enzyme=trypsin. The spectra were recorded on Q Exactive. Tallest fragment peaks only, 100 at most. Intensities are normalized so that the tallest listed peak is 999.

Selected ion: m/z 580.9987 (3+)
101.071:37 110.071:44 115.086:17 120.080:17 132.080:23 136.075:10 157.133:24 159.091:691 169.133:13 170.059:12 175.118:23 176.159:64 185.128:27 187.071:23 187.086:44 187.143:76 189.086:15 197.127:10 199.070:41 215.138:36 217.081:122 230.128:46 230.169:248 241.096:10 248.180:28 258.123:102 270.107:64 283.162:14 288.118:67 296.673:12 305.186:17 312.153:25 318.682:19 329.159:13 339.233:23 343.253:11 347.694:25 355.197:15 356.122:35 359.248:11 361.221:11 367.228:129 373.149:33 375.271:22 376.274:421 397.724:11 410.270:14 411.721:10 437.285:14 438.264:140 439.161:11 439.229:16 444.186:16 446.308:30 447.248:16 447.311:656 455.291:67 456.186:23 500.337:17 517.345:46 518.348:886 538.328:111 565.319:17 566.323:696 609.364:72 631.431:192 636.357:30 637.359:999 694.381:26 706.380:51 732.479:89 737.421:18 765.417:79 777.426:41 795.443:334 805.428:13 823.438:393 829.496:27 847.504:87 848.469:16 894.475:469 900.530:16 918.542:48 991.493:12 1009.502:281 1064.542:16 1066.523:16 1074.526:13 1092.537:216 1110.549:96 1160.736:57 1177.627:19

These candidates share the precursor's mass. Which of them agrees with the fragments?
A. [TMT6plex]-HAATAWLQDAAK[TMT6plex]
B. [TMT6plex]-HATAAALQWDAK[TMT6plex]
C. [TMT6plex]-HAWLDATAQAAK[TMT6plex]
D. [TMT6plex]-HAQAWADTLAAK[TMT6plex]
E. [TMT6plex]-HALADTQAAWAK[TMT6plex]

Candidate D.

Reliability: 99%
Marked peaks: 637.36 (b4), 518.35 (y3), 566.32 (b3), 159.09 (W immonium), 447.31 (y2), 894.48 (b6), 376.27 (y1), 823.44 (b5), 795.44 (a5), 1009.50 (b7), 230.17 (cleaved tag), 1092.54 (b8-18), 631.43 (y4), 438.26 (b2), 367.23 (b1), 217.08 (int(DT)), 538.33 (a3), 258.12 (int(AW)), 1110.55 (b8), 732.48 (y5), 847.50 (y6), 187.14 (int(TL-28)), 609.36 (a4), 288.12 (int(ADT)), 270.11 (int(ADT-18)), 918.54 (y7), 230.13 (int(AW-28)), 110.07 (H immonium), 199.07 (int(DT-18)), 101.07 (Q immonium), 215.14 (int(TL)), 373.15 (int(WAD)), 829.50 (y6-18), 185.13 (int(LA)), 157.13 (int(LA-28)), 187.07 (int(AD)), 339.23 (a1), 500.34 (y3-18), 444.19 (int(AWAD)), 900.53 (y7-18), 439.23 (b6-17(2+)), 189.09 (int(DT-28)), 410.27 (a2), 805.43 (b5-18), 329.16 (int(AWA)), 991.49 (b7-18), 359.25 (y1-17), 197.13 (int(TL-18))